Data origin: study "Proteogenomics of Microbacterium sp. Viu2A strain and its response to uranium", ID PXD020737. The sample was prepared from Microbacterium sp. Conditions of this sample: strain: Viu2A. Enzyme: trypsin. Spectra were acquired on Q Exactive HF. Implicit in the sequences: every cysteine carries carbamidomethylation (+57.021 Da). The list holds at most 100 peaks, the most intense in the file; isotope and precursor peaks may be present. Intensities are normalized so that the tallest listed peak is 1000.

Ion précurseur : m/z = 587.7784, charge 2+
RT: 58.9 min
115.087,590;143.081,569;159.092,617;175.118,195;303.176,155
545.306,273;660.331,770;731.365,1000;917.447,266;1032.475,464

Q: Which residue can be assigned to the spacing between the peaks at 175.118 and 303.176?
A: For a gap of 128.058, the match is glutamine (Q), with residue mass 128.059.

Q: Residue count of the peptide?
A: Length: 10 residues.

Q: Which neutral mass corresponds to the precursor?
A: 1173.542 Da = 2 × (m/z − 1.00728).

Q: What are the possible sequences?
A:
  AADWADIEQR: high

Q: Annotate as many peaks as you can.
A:
731.365 → y6
660.331 → y5
159.092 → Imm-W
115.087 → a2
143.081 → b2
1032.475 → y8
545.306 → y4
917.447 → y7
175.118 → y1
303.176 → y2

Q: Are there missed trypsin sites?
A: It has none.

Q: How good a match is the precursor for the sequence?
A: The theoretical value, m/z 587.7780, yields a relative error of +0.7 ppm.

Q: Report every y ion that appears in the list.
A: y1, y2, y4, y5, y6, y7 and y8.

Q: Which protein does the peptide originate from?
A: Bifunctional 4-hydroxy-2-oxoglutarate aldolase/2-dehydro-3-deoxy-phosphogluconate aldolase (F6W70_01425, A0AAD3X324, Microbacterium maritypicum), residues 190 to 199; it is shared, with other genes numbering 2.